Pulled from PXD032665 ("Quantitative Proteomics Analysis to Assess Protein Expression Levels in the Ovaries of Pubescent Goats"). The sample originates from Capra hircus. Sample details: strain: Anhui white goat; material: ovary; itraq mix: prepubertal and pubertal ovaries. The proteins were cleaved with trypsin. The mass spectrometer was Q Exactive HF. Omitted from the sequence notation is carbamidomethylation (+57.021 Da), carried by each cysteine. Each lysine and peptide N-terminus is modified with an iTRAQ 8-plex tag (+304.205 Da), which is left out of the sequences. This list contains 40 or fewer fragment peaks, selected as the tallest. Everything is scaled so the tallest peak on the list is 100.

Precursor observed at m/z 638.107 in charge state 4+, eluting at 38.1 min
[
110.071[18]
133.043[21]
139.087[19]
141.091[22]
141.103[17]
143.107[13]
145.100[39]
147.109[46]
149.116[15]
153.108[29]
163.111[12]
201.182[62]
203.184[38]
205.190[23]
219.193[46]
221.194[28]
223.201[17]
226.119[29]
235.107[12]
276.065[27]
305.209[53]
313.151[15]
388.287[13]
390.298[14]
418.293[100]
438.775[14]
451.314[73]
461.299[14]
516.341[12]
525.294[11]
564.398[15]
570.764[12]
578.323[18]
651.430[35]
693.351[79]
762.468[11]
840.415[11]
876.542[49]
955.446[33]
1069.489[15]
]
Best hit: ICDFDNATKPQSIK 99%
Theoretical neutral mass: 2548.4087 Da | Matched intensity: 54% | Backbone bonds with an ion: 10 of 13 | Precursor neutral mass: 2548.399 Da
Identified fragments:
m/z 133.043: imm C(cam)
m/z 226.119: internal-PQ
m/z 276.065: internal-CD
m/z 305.209: intact tag
m/z 313.151: internal-PQS
m/z 390.298: a1
m/z 418.293: b1
m/z 438.775: y5++
m/z 451.314: y1
m/z 564.398: y2
m/z 578.323: b2
m/z 651.430: y3
m/z 693.351: b3
m/z 762.468: y4-NH3
m/z 840.415: b4
m/z 876.542: y5
m/z 955.446: b5
m/z 1069.489: b6